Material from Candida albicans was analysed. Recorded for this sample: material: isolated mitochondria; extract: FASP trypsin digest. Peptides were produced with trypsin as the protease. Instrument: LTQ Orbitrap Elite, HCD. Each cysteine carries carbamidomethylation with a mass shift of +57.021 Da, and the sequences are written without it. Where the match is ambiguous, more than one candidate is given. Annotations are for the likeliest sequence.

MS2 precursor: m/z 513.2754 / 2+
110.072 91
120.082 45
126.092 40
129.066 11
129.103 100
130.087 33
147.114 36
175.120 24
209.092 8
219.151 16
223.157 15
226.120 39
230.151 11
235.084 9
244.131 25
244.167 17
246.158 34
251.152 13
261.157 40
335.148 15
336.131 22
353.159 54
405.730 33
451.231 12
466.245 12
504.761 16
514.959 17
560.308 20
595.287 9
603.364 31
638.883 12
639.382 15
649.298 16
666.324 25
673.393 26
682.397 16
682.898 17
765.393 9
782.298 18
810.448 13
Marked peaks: y1 = 147.114, y2 = 261.157, y5 = 560.308, y6 = 673.393, y7 = 810.448, y7^2+ = 405.730, b3 = 353.159, b4 = 466.245, b5 = 595.287, b6 = 666.324, b7 = 765.393, y1-18 = 129.103, y1-17 = 130.087, y2-17 = 244.131, b3-18 = 335.148, b3-17 = 336.131, b6-17 = 649.298, prec-17^2+ = 504.761, int(HI-28) = 223.157, int(HI) = 251.152, int(HIEA) = 451.231, immonium H = 110.072
Match: TNHIEAVNK
Assignment confidence: near certain
Monoisotopic mass: 1024.5302 Da
Error: +5.9 ppm
Matched intensity: 63%
Bonds covered: 7 of 8
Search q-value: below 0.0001
Precursor neutral mass: 1024.536 Da